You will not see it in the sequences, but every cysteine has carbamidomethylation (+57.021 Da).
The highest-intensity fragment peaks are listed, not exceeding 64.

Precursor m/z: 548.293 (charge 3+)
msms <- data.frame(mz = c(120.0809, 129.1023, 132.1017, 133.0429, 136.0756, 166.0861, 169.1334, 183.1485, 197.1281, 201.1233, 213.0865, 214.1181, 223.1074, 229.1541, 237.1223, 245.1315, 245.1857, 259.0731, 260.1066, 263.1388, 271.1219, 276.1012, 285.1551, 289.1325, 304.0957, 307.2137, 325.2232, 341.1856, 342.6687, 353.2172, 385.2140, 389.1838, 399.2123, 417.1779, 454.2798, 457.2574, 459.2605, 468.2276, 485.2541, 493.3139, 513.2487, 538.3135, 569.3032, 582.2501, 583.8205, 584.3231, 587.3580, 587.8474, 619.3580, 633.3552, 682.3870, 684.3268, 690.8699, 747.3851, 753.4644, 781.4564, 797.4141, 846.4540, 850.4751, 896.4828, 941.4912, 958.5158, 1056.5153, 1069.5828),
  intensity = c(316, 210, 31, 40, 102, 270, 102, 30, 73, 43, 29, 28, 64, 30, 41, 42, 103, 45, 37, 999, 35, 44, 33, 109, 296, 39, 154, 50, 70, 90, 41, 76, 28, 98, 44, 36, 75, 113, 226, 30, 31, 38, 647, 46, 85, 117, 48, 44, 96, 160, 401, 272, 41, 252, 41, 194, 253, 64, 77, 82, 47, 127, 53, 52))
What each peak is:
- 166.09: y_1
- 263.14: y_2
- 459.26: y_4
- 587.36: y_5
- 747.39: y_6
- 846.45: y_7
- 213.09: b_2
- 569.30: b_5
- 285.16: b_5++
- 684.33: b_6
- 342.67: b_6++
- 797.41: b_7
- 399.21: b_7++
- 896.48: b_8
- 1056.52: b_9
- 690.87: b_12++
- 169.13: int PV-CO
- 197.13: int PV
- 201.12: int SL
- 260.11: int VC
- 289.13: int CK
- 325.22: int KPV
- 454.28: int PRSL
- 485.25: int VCKP
- 682.39: int PRSLDI
- 120.08: Imm-F
- 133.04: Imm-C(cam)
Sequences that fit: {"DPRSLDIVCKPVPF": "99%"}
Explained intensity: 63%
Bond coverage: 9 of 13
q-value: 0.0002

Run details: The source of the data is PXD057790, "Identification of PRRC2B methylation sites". The sample originates from Homo sapiens. Sample details: strain: HEK 293T; extract: chymotrypsin digest. The digest was prepared with chymotrypsin. The instrument was Q Exactive, and the fragmentation method was HCD.